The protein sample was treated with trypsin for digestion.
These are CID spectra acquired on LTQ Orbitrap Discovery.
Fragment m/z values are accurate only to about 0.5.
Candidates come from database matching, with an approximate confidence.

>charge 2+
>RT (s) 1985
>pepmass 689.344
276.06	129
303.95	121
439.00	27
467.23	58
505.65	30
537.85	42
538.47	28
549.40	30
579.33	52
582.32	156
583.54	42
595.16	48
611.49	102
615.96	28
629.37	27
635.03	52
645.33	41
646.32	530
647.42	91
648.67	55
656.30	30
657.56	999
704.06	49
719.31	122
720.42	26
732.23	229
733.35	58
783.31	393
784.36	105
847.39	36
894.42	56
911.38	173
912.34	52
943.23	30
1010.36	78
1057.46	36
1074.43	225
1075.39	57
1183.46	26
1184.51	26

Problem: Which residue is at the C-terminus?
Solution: Arginine, R.

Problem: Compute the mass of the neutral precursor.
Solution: 1376.673 Da, which is the difference m/z − 1.00728 multiplied by 2.

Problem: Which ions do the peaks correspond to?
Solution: a2 at 276.06; b2 at 303.95; b3 at 467.23; y8²⁺ at 537.85; y4 at 549.40; b4 at 595.16; y9²⁺ at 611.49; y5 at 646.32; y5 13C at 647.42; b5 at 732.23; b5 13C at 733.35; y6 at 783.31; y6 13C at 784.36; y7-NH3 at 894.42; y7 at 911.38; y7 13C at 912.34; b7 at 943.23; y8-NH3 at 1057.46; y8 at 1074.43; y8 13C at 1075.39

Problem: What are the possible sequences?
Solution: (+57.02)-VFYQHPNLM(+15.99)R 85%

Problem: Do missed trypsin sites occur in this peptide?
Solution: The peptide contains none.

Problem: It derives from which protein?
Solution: Ryanodine receptor 1 (Ryr1, E9PZQ0), residues 2191 to 2200 (not unique: other genes encoding it, 2).